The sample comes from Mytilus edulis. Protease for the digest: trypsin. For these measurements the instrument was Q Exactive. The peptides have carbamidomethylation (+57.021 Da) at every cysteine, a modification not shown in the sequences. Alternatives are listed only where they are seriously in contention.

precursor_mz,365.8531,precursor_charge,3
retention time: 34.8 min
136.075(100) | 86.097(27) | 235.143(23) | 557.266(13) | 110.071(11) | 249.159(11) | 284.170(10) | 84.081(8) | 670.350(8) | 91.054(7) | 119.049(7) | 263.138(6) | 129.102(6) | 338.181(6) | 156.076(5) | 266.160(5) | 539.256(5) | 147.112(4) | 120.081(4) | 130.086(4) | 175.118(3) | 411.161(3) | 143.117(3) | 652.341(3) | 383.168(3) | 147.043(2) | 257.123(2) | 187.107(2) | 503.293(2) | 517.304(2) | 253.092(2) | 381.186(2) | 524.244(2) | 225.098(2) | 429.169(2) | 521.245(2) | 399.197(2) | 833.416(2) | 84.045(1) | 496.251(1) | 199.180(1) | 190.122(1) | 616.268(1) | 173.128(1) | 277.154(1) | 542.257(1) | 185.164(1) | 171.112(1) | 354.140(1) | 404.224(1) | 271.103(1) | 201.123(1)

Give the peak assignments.
147.112 = y1 | 284.170 = y2 | 399.197 = y3 | 557.266 = y5 | 670.350 = y6 | 833.416 = y7 | 263.138 = b2 | 129.102 = y1-H2O | 130.086 = y1-NH3 | 266.160 = y2-H2O | 381.186 = y3-H2O | 539.256 = y5-H2O | 652.341 = y6-H2O | 235.143 = a2 | 143.117 = int(LG-CO) | 171.112 = int(LG) | 225.098 = int(DH-CO) | 249.159 = int(YL-CO) | 253.092 = int(DH) | 277.154 = int(YL) | 354.140 = int(TDH) | 411.161 = int(GTDH) | 84.081 = imm(K-NH3) | 86.097 = imm(L/I) | 110.071 = imm(H) | 136.075 = imm(Y)

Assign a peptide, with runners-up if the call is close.
YVYLGTDHK, probability 99%

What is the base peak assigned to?
The peak at m/z 136.075 is assigned to imm(Y), which represents the immonium ion of tyrosine.

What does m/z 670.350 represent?
For m/z 670.350, the assignment is y6: the last 6 residues (LGTDHK), charge 1+.

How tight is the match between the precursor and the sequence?
The computed m/z is 365.8538; the error is therefore -2.0 ppm.

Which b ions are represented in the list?
b2.